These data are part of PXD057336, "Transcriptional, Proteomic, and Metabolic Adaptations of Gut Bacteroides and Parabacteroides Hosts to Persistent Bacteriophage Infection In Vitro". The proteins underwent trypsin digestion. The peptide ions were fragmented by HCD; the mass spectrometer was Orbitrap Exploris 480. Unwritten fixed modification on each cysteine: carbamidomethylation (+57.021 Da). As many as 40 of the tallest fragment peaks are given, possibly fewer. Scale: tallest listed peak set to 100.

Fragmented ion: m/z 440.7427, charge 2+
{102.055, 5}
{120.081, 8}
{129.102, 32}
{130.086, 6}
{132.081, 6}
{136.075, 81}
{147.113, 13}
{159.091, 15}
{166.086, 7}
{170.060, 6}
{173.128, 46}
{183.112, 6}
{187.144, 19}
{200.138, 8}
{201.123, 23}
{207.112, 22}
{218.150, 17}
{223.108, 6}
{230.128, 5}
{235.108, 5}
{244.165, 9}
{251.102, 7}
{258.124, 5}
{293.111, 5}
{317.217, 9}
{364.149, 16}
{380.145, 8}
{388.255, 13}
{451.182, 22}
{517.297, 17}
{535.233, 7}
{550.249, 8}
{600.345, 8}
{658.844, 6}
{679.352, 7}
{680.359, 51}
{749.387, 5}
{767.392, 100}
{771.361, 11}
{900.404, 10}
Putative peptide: ISYEAVAK (prob. 99%)
Monoisotopic mass: 879.4702 Da
Precursor mass error: +0.8 ppm
Backbone bonds with an ion: 7 of 7
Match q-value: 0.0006
Precursor neutral mass: 879.471 Da
Ion assignments: 102.06 [imm(E)]; 129.10 [y1-18]; 130.09 [y1-17]; 136.08 [imm(Y)]; 147.11 [y1]; 173.13 [a2]; 183.11 [b2-18]; 200.14 [y2-18]; 201.12 [b2]; 218.15 [y2]; 223.11 [int SY-28]; 251.10 [int SY]; 293.11 [int YE]; 317.22 [y3]; 364.15 [int YEA]; 380.15 [int SYE]; 388.26 [y4]; 451.18 [int SYEA]; 517.30 [y5]; 680.36 [y6]; 749.39 [y7-18]; 767.39 [y7]